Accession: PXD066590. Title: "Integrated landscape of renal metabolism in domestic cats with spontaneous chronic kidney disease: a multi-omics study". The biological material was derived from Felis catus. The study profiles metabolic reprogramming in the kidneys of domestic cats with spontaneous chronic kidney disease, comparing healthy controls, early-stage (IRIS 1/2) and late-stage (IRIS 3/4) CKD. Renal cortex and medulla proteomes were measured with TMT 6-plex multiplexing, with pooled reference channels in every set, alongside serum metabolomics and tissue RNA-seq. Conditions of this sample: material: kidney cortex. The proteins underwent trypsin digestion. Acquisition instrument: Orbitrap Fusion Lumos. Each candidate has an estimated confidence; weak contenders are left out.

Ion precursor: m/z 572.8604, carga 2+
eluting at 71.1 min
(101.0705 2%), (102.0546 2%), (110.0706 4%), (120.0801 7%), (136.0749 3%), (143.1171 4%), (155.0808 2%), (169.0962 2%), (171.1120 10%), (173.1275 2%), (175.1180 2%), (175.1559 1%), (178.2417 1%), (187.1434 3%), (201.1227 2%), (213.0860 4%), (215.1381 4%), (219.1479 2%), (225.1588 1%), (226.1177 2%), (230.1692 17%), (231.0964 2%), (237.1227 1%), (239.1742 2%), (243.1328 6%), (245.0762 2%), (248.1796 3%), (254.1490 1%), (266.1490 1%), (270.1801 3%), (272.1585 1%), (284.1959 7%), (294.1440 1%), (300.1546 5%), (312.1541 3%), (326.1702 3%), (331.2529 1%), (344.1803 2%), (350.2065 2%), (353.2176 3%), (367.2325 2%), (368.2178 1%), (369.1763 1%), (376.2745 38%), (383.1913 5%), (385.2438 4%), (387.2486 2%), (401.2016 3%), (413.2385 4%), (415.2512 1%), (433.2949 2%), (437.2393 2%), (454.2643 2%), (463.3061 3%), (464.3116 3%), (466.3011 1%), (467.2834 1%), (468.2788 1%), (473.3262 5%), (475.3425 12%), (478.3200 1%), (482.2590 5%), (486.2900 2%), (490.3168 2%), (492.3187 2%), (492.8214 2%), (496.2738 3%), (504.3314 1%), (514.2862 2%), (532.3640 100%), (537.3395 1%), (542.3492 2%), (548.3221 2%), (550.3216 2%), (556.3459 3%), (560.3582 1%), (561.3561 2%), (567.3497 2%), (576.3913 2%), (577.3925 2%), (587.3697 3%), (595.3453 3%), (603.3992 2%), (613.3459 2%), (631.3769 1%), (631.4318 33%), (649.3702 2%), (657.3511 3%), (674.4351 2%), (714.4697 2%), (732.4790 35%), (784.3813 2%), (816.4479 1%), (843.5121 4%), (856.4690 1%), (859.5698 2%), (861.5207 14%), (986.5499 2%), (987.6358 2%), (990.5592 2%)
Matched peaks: 532.3640 (y3), 376.2745 (y1), 732.4790 (y5), 631.4318 (y4), 230.1692 (whole tag), 861.5207 (y6), 475.3425 (y2), 171.1120 (b2), 284.1959 (b3), 243.1328 (int LE), 300.1546 (int GLE), 143.1171 (a2), 843.5121 (y6-18), 413.2385 (b4), 213.0860 (int ET-18), 215.1381 (int LE-28), 385.2438 (a4), 595.3453 (b6-18), 496.2738 (b5-18), 401.2016 (int GLET), 326.1702 (int LET-18), 102.0546 (imm(E)), 173.1275 (int TV-28), 344.1803 (int LET), 231.0964 (int ET), 514.2862 (b5), 201.1227 (int TV), 486.2900 (a5), 714.4697 (y5-18)
Peptide matches: {"LGLETVGVK[+229.1629]": "99%"}
PTMs: a TMT 6/10/11-plex tag on K9; Molecular formula: C49[13C]4H94N11[15N]O15; Theoretical neutral mass: 1143.7066 Da; Mass error: -0.3 ppm; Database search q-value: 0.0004; Taxon: Felis catus